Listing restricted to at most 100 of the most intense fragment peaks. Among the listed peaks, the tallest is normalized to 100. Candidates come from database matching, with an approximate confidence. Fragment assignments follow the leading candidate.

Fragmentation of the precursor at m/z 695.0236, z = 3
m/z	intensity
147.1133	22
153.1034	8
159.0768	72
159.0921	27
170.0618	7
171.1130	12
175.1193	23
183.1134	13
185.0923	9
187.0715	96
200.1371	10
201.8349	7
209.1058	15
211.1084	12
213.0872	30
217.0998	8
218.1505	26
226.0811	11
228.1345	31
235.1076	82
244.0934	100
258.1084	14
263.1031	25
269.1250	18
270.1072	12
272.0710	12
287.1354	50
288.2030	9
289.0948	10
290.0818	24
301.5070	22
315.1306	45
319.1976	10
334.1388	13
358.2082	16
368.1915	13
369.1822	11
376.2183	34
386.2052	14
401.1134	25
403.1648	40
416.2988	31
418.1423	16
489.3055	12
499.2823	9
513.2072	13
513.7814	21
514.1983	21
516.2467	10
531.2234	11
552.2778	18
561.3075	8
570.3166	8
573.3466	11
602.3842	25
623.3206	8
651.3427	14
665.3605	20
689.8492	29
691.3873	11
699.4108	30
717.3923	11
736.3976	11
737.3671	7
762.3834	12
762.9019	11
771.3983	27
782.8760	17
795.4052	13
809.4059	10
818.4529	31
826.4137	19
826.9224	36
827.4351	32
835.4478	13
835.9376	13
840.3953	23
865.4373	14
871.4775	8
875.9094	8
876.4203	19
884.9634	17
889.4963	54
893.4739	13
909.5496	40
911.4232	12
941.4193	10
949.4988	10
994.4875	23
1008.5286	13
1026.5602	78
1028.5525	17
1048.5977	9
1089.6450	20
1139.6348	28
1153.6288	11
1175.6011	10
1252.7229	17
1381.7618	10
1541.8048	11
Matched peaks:
147.1133  y1 +K
218.1505  y2 +A
319.1976  y3 +T
376.2183  y4 +G
489.3055  y5 +L
602.3842  y6 +L
818.4529  y8 +TD
889.4963  y9 +A
1026.5602  y10 +H
513.7814  y10 2+
1139.6348  y11 +I
570.3166  y11 2+
1252.7229  y12 +L
1381.7618  y13 +E
691.3873  y13 2+
1541.8048  y14 +C[Carbamidomethyl]
771.3983  y14 2+
835.4478  y15 2+ +Q
884.9634  y16 2+ +V
187.0715  b2 +GE
244.0934  b3 +G
315.1306  b4 +A
200.1371  y2-H2O
358.2082  y4-H2O
699.4108  y7-H2O
871.4775  y9-H2O
1008.5286  y10-H2O
762.3834  y14-H2O 2+
762.9019  y14-NH3 2+
826.4137  y15-H2O 2+
826.9224  y15-NH3 2+
226.0811  b3-H2O
159.0768  a2
287.1354  a4
171.1130  int(AV)
228.1345  int(VQ)
258.1084  int(EGA)
272.0710  int(C[Carbamidomethyl]E-H2O)
289.0948  int(QC[Carbamidomethyl])
290.0818  int(C[Carbamidomethyl]E)
403.1648  int(C[Carbamidomethyl]EL)
516.2467  int(C[Carbamidomethyl]ELI)
531.2234  int(QC[Carbamidomethyl]EL)
Proposed peptide: GEGAVQC[Carbamidomethyl]ELIHATDLLGTAK
How sure: near certain, 99%
Other contenders: none
PTMs: carbamidomethylation on C7; Precursor error: +3.6 ppm; Share of listed intensity explained: 55%; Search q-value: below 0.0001; Residues the ladder does not order: G1-E2, T13-D14

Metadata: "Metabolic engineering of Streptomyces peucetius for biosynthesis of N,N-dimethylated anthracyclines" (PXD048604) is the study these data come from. The sample was prepared from Streptomyces peucetius subsp. caesius. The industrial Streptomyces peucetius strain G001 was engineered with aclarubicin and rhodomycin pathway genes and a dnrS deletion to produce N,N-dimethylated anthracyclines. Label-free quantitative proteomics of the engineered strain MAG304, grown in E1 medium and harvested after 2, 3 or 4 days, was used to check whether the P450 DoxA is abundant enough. Proteins were digested with trypsin. Note that the data were acquired on Q Exactive HF with HCD fragmentation.